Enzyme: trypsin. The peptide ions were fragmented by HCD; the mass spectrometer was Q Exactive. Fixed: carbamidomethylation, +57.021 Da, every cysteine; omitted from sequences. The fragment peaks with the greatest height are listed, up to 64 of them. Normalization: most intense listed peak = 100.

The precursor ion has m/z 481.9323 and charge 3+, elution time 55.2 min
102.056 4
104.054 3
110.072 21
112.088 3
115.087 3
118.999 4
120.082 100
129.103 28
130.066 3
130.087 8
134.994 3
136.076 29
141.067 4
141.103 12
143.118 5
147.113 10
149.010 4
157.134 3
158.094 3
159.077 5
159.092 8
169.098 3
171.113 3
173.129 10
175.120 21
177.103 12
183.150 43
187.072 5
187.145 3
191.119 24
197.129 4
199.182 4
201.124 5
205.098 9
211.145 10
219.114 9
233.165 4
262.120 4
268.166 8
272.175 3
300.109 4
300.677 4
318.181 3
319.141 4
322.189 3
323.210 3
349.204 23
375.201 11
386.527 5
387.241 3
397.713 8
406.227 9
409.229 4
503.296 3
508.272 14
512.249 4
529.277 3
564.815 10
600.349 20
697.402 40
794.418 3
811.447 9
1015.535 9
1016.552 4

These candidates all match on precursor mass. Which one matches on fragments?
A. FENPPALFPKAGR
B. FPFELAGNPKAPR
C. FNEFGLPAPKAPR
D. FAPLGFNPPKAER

D - FAPLGFNPPKAER.

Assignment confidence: 99%
Assignments: E immonium 102.056, R-NH3 immonium 112.088, F immonium 120.082, AP-CO internal 141.103, LG-CO internal 143.118, y1-NH3+ 158.094, AP internal 169.098, LG internal 171.113, y1+ 175.120, GF-CO internal 177.103, PL-CO internal 183.150, a2+ 191.119, GF internal 205.098, PL internal 211.145, b2+ 219.114, FN internal 262.120, PLG internal 268.166, y5++ 300.677, LGF internal 318.181, GFN internal 319.141, PPK internal 323.210, y6++ 349.204, y3+ 375.201, y7-NH3++ 397.713, y7++ 406.227, y11+++ 409.229, y4+ 503.296, y9++ 508.272, PLGFN internal 529.277, y10++ 564.815, y5+ 600.349, y6+ 697.402, y7-NH3+ 794.418, y7+ 811.447, y9+ 1015.535